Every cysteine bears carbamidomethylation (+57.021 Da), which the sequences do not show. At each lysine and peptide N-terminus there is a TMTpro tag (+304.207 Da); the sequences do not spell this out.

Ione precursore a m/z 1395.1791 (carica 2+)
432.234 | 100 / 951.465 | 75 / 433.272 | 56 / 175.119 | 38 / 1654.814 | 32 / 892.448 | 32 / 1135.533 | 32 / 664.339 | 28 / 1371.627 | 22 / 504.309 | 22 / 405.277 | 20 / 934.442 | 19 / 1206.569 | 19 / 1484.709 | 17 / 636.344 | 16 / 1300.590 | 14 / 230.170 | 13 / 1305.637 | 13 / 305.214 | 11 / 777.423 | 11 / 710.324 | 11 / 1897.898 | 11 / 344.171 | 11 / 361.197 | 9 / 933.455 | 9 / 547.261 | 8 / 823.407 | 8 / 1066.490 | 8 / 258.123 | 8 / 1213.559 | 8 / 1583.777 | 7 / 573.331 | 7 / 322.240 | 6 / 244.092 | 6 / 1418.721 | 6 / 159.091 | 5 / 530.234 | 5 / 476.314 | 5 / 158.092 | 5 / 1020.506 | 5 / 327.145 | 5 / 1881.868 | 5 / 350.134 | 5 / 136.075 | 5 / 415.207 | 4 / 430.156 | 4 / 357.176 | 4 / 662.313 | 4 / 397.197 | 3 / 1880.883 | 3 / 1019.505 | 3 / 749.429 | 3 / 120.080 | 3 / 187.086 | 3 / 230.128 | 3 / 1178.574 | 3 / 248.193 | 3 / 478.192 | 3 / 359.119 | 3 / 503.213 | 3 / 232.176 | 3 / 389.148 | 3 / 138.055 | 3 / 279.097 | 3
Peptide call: QACLDQDAVIASFDQLYDAWR (prob. 0.99)
Chemical formula: C117[13C]7H186N30[15N]2O39S; Theoretical neutral mass: 2788.3451 Da; Matched intensity: 92%; Cleavages seen: 20 of 20; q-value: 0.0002; Source protein: Hyaluronan and proteoglycan link protein 1 (Hapln1, Q9QUP5)
Annotated peaks:
175.119: y1
361.197: y2
432.234: y3
547.261: y4
710.324: y5
823.407: y6
951.465: y7
1066.490: y8
1213.559: y9
1300.590: y10
1371.627: y11
1484.709: y12
1583.777: y13
1654.814: y14
1897.898: y16
433.272: b1
504.309: b2
664.339: b3
777.423: b4
892.448: b5
1020.506: b6
1135.533: b7
1206.569: b8
1305.637: b9
1418.721: b10
158.092: y1-NH3
344.171: y2-NH3
415.207: y3-NH3
530.234: y4-NH3
933.455: y7-H2O
934.442: y7-NH3
1880.883: y16-NH3
405.277: a1
476.314: a2
636.344: a3
749.429: a4
1178.574: a8
230.128: int(AW-CO)
244.092: int(DQ)
258.123: int(AW)
279.097: int(YD)
350.134: int(SFD)
357.176: int(LDQ)
359.119: int(DQD)
389.148: int(CLD)
430.156: int(DQDA)
478.192: int(SFDQ)
120.080: F immonium
136.075: Y immonium
159.091: W immonium
305.214: intact tag

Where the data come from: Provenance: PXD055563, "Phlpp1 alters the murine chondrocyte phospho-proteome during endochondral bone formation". The sample was sourced from Mus musculus. Recorded for this sample: material: chondrocytes; extract: total protein (unenriched); fraction: 03. The proteins had been digested by trypsin. Note that the instrument was Orbitrap Fusion Lumos.